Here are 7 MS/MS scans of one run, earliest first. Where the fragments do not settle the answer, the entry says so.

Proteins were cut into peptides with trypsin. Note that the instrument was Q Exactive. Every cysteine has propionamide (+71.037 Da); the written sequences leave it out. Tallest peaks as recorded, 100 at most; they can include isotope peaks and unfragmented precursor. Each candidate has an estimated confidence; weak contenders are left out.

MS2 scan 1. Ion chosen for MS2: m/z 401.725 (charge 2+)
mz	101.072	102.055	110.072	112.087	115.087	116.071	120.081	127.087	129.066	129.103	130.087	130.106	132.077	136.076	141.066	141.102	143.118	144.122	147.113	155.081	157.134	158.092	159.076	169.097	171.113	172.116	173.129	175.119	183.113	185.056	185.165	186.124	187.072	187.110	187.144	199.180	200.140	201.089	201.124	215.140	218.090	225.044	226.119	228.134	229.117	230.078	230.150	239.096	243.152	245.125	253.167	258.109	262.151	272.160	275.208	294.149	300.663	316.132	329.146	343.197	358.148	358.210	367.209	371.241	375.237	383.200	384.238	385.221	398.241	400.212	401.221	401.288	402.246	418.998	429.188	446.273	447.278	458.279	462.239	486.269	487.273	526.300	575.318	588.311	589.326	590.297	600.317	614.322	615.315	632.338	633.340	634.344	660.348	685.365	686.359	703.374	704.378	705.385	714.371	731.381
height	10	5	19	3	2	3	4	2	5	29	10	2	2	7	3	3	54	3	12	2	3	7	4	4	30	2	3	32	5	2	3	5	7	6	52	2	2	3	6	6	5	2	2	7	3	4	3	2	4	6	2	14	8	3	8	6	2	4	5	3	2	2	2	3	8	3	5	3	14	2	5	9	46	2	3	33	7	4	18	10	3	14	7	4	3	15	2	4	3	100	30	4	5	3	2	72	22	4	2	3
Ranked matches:
1) VAGEAISR, probability 90%
Fragment assignments:
| m/z | ion |
|---|---|
| 101.07 | internal-AG-CO |
| 102.06 | imm. E |
| 112.09 | imm. R-NH3 |
| 129.07 | internal-AG |
| 143.12 | a(2) |
| 144.12 | a(2) iso1 |
| 158.09 | y(1)-NH3 |
| 159.08 | internal-GE-CO |
| 171.11 | b(2) |
| 172.12 | b(2) iso1 |
| 173.13 | internal-IS-CO |
| 175.12 | y(1) |
| 183.11 | internal-IS-H2O |
| 187.07 | internal-GE |
| 200.14 | a(3) |
| 201.09 | internal-EA |
| 201.12 | internal-IS |
| 228.13 | b(3) |
| 245.13 | y(2)-NH3 |
| 258.11 | internal-AGE |
| 262.15 | y(2) |
| 272.16 | internal-AIS |
| 329.15 | internal-AGEA |
| 358.21 | y(3)-NH3 |
| 375.24 | y(3) |
| 446.27 | y(4) |
| 447.28 | y(4) iso1 |
| 575.32 | y(5) |
| 614.32 | y(6)-H2O |
| 615.32 | y(6)-NH3 |
| 632.34 | y(6) |
| 633.34 | y(6) iso1 |
| 634.34 | y(6) iso2 |
| 685.37 | y(7)-H2O |
| 703.37 | y(7) |
| 704.38 | y(7) iso1 |
| 705.39 | y(7) iso2 |

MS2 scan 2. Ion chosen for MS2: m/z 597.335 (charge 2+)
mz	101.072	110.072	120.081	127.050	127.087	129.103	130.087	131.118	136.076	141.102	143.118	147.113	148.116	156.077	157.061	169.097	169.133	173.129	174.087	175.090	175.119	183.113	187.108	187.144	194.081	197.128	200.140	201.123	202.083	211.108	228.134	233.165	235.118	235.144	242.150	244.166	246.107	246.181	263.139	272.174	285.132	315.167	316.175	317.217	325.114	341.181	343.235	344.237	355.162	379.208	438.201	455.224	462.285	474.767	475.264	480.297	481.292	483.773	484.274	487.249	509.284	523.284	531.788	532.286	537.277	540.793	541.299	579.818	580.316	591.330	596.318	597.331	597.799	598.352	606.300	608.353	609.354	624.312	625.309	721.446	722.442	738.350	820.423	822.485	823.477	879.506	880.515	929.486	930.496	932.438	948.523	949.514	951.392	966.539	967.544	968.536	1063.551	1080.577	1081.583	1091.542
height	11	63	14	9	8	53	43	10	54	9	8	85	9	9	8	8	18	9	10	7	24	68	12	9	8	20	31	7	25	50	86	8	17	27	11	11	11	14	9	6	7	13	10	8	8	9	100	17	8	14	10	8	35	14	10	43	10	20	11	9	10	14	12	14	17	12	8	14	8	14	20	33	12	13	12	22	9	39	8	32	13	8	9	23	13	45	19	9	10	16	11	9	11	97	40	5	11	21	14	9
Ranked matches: unknown

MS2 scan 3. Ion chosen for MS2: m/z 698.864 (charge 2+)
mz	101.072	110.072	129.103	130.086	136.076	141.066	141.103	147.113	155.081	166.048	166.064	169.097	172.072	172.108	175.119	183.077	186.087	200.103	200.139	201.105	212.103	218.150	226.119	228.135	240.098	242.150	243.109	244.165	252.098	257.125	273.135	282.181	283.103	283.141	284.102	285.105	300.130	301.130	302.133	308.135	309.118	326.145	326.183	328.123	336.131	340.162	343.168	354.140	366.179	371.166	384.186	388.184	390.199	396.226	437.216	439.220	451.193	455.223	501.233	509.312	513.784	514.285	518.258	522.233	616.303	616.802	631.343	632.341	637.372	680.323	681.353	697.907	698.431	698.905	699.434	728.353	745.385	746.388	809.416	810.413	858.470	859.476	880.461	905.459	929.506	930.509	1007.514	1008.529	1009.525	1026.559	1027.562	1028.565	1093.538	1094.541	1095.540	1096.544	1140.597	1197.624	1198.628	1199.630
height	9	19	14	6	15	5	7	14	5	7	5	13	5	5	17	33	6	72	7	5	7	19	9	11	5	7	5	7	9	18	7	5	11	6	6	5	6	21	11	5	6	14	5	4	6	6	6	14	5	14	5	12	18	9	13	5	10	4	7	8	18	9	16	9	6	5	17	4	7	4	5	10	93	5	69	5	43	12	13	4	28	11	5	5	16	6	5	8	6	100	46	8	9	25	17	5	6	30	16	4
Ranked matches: no peptide assigned

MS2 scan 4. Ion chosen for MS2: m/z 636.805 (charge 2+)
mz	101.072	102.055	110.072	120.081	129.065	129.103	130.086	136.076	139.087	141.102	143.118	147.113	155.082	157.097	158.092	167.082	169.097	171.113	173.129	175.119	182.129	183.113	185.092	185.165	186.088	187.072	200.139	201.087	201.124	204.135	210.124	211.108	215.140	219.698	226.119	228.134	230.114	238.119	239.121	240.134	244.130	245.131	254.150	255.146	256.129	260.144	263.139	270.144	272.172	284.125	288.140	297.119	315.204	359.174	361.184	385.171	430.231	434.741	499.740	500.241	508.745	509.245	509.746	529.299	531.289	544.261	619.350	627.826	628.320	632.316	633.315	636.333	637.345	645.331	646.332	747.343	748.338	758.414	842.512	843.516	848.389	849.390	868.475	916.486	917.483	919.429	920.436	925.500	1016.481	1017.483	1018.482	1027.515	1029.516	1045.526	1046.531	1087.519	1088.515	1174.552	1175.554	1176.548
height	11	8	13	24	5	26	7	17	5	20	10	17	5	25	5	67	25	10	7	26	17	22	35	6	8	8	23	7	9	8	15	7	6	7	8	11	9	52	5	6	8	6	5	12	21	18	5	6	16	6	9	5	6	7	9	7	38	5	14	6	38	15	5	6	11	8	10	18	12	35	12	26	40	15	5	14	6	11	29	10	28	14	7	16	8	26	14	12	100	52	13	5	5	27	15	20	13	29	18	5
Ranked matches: unknown
Some peaks fit a peptide that may have been co-isolated: QVEGTLNGIGER, 2+, precursor 636.83. Ions: y(1) 175.12, b(2) 228.13, y(3) 361.18, y(5) 531.29, y(6) 645.33, y(7) 758.41, y(9) 916.49, y(10) 1045.53

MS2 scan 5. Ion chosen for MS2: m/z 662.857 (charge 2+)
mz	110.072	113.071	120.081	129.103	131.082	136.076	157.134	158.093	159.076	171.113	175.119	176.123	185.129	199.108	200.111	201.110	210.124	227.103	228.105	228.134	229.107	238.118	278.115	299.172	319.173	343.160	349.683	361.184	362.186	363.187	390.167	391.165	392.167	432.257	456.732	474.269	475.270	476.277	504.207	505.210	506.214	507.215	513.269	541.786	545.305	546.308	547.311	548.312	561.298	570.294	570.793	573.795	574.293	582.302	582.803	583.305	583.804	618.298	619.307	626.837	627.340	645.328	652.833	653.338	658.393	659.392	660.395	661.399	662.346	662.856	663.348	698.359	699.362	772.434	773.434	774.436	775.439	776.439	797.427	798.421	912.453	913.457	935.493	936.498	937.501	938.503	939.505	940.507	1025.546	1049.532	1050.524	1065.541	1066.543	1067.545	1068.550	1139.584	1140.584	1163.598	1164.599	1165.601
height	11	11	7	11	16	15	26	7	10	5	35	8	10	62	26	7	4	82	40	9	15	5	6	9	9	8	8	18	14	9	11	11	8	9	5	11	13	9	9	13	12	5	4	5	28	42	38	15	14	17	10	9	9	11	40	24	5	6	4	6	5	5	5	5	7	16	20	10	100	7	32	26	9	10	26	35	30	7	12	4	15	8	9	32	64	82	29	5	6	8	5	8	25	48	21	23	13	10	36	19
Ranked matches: no reliable match

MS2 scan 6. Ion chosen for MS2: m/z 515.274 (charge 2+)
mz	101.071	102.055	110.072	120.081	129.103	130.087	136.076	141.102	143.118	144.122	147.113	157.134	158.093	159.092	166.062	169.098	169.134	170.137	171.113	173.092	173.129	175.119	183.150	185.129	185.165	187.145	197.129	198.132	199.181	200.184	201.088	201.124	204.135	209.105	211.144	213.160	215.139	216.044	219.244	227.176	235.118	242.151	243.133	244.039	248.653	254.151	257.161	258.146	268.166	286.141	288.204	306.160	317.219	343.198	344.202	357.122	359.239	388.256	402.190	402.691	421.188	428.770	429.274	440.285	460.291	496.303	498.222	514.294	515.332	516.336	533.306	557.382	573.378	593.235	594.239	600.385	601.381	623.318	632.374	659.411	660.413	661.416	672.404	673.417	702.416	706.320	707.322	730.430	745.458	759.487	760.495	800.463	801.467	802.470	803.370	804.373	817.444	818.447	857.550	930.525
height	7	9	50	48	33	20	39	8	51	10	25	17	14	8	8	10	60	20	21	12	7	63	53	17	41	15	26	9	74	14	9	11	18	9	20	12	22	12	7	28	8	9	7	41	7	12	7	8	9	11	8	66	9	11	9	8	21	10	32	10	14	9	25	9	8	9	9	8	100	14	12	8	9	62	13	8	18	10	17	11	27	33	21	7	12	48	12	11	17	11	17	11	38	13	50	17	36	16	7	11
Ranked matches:
1) LLPLGDDMR, probability 90%
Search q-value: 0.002
Fragment assignments:
| m/z | ion |
|---|---|
| 158.09 | y(1)-NH3 |
| 175.12 | y(1) |
| 199.18 | a(2) |
| 200.18 | a(2) iso1 |
| 227.18 | b(2) |
| 268.17 | internal-PLG |
| 286.14 | internal-LGD |
| 306.16 | y(2) |
| 402.19 | y(7)^2+ |
| 402.69 | y(7)^2+ iso1 |
| 421.19 | y(3) |
| 498.22 | internal-PLGDD |
| 593.24 | y(5) |
| 594.24 | y(5) iso1 |
| 706.32 | y(6) |
| 707.32 | y(6) iso1 |
| 803.37 | y(7) |
| 804.37 | y(7) iso1 |

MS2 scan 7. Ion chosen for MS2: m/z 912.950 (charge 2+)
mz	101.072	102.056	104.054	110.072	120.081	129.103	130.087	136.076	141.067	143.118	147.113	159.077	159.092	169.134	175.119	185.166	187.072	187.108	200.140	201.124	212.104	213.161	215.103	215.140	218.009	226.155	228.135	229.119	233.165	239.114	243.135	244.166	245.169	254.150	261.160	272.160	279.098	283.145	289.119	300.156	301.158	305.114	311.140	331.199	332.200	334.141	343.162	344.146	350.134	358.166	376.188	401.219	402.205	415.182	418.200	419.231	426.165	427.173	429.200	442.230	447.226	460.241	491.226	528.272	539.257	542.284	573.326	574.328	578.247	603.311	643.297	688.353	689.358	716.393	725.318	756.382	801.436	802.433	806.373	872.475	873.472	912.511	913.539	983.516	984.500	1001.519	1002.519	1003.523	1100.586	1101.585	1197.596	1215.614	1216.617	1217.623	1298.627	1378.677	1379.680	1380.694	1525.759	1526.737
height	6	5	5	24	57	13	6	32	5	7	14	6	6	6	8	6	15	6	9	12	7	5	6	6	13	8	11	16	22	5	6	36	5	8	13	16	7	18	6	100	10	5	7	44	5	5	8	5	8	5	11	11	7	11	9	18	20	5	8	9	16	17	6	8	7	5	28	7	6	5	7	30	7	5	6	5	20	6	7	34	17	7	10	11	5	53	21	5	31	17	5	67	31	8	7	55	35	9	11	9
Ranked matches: no reliable match